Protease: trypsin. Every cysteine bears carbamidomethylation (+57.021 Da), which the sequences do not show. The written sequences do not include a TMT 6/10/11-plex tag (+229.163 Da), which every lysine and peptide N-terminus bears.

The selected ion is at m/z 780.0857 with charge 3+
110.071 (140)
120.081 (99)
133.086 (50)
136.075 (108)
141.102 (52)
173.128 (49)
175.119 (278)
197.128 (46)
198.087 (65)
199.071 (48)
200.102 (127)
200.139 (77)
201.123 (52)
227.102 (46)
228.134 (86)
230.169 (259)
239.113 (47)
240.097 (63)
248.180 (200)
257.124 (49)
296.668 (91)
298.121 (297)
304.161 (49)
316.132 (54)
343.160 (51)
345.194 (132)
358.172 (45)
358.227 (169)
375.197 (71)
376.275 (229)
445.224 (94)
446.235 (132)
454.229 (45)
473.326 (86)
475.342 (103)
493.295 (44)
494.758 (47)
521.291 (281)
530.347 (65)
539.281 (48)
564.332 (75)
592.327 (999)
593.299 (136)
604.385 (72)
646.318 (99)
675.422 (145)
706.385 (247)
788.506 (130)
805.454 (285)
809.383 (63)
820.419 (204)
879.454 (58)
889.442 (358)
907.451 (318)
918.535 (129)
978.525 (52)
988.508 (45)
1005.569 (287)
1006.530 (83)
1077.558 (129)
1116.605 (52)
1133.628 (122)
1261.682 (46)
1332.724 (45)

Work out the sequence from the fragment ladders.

The precursor, m/z 780.0857 with charge state 3+, has neutral mass 2337.235 Da.

The y series goes from the C-terminus, and its starting value is water plus a proton (19.018):
y1 175.119: +156.101 = R
y2 304.161: +129.042 = E
y3 375.197: +71.036 = A
y4 446.235: +71.038 = A
y5 593.299: +147.064 = F
y6 706.385: +113.086 = L/I
y7 805.454: +99.069 = V
y8 918.535: +113.081 = L/I
y9 1005.569: +87.034 = S
y10 1133.628: +128.059 = Q
y11 1261.682: +128.054 = Q
y12 1332.724: +71.042 = A
From: last y ion; to: whole peptide (MH+); difference: 1005.52 = an open gap

Beginning at a proton (1.007), read the b ions from the N-terminus:
b1 358.227: +357.220 = Q with the terminal +229.16
b2 521.291: +163.064 = Y
b3 592.327: +71.036 = A
b5 820.419: +228.092 = possibly D + L/I, or E + V, or M + P, or N + N
b6 907.451: +87.032 = S
b8 1077.558: +170.107 = possibly A + V, or G + L/I

Given the precursor mass, the b ion at 907.451 and the y ion at 1332.724 break bonds that are 99.07 apart: V

So far the sequence reads QYA[gap 228.092]SVAQQSLVLFAAER, with masses in place of the unread parts. Each L may be isoleucine.

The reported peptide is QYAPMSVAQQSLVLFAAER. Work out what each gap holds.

The gap of 228.092 is PM, calculated 228.093.
The whole peptide comes to 2337.235 Da, against 2337.235 measured.

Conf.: high, 99%
Explained peaks:
b3: 592.327
b6-H2O: 889.442
b6: 907.451
PMS-H2O internal: 298.121
y9: 1005.569
y7: 805.454
b2: 521.291
y1: 175.119
cleaved tag: 230.169
y6: 706.385
b5: 820.419
b1: 358.227
y5: 593.299
y4: 446.235
y8: 918.535
b8: 1077.558
AQ internal: 200.102
y10: 1133.628
Imm-Y: 136.075
Imm-F: 120.081
a3: 564.332
y3: 375.197
a6: 879.454
PMS internal: 316.132
y10-NH3: 1116.605
SL internal: 201.123
SL-CO internal: 173.128
QQ internal: 257.124
y2: 304.161
y11: 1261.682
y12: 1332.724
y3-NH3: 358.172
b7-H2O: 988.508
a2: 493.295